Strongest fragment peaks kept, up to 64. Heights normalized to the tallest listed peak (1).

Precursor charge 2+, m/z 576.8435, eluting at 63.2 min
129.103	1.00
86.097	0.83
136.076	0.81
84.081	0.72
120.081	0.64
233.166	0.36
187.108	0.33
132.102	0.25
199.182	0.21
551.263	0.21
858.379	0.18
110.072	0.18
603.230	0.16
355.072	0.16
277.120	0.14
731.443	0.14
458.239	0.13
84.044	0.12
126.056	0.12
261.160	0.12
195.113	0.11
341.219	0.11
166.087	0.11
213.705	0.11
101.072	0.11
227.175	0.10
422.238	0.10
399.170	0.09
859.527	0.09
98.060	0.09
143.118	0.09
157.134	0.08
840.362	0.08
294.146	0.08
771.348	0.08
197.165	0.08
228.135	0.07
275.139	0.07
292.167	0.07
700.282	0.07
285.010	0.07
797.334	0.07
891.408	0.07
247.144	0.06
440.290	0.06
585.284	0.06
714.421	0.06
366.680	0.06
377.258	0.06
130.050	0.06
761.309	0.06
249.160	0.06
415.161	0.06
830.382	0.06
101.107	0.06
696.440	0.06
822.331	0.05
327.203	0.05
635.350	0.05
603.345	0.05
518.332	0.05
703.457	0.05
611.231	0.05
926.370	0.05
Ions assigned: 84.044: immonium Q-NH3; 84.081: immonium K-NH3; 86.097: immonium L/I; 101.072: immonium Q; 101.107: a1; 120.081: immonium F; 136.076: immonium Y; 166.087: y1; 261.160: y4(2+); 275.139: b2-NH3; 277.120: y2-NH3; 292.167: b2; 294.146: y2; 327.203: internal INV; 341.219: internal IIN; 377.258: a3; 422.238: y3; 518.332: b4; 635.350: y5; 714.421: b6-NH3; 731.443: b6; 859.527: b7
Top candidate: KYIINVKQF
Match confidence: 99%
Modifications: none
Formula: C56H89N13O13
Cleavages seen: 6 of 8
Protein: 26S proteasome regulatory subunit 7 (PSMC2, P35998)
Organism: Homo sapiens
Neutral mass: 1151.672 Da
Stretches of unproven order: K1-Y2

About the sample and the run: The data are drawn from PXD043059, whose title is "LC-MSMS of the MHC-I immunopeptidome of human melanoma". The origin of the sample is Homo sapiens. The peptides were analyzed without enzymatic digestion. The measurements were made on orbitrap.